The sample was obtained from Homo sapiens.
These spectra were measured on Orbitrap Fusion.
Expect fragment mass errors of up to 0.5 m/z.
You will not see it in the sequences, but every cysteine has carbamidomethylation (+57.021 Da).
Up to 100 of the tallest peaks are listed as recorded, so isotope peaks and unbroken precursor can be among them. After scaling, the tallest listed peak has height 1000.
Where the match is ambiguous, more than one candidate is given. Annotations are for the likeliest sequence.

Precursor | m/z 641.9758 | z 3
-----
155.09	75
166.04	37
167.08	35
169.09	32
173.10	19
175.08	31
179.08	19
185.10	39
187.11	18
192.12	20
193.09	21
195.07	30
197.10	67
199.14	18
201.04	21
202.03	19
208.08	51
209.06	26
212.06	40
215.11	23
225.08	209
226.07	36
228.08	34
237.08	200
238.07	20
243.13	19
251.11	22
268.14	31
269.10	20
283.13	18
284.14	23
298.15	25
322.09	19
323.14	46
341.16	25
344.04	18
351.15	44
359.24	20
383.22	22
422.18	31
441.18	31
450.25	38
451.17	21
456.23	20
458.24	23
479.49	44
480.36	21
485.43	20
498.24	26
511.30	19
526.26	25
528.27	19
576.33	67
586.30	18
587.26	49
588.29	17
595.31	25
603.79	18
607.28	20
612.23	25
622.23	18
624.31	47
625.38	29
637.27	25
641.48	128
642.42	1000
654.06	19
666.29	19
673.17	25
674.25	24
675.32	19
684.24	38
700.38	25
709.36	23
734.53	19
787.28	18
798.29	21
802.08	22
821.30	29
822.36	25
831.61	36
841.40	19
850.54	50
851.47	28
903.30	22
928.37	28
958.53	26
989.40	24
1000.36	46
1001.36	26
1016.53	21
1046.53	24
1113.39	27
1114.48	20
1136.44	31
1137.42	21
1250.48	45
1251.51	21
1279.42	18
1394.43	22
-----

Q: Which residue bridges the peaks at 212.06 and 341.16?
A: It works out to 129.10, which fits glutamate (E) (residue mass 129.04).

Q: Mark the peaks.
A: 155.09 = y1 | 212.06 = y2 | 341.16 = y3 | 456.23 = y4 | 587.26 = y5 | 684.24 = y6 | 798.29 = y7 | 1000.36 = y9 | 1113.39 = y10 | 1250.48 = y11 | 802.08 = y15 2+ | 850.54 = y16 2+ | 225.08 = b2 | 322.09 = b3 | 195.07 = y2-NH3 | 323.14 = y3-H2O | 197.10 = a2 | 351.15 = a4 | 588.29 = y5 iso1 | 1001.36 = y9 iso1 | 1114.48 = y10 iso1 | 1251.51 = y11 iso1

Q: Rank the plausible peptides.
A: SHPGPVVHISDNPMDEGK[+8.0142] 99%

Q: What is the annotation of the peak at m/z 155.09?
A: The ion y1 accounts for m/z 155.09: the last residue (K), charge 1+.

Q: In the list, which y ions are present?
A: y1, y2, y3, y4, y5, y6, y7, y9, y10, y11, y15 and y16.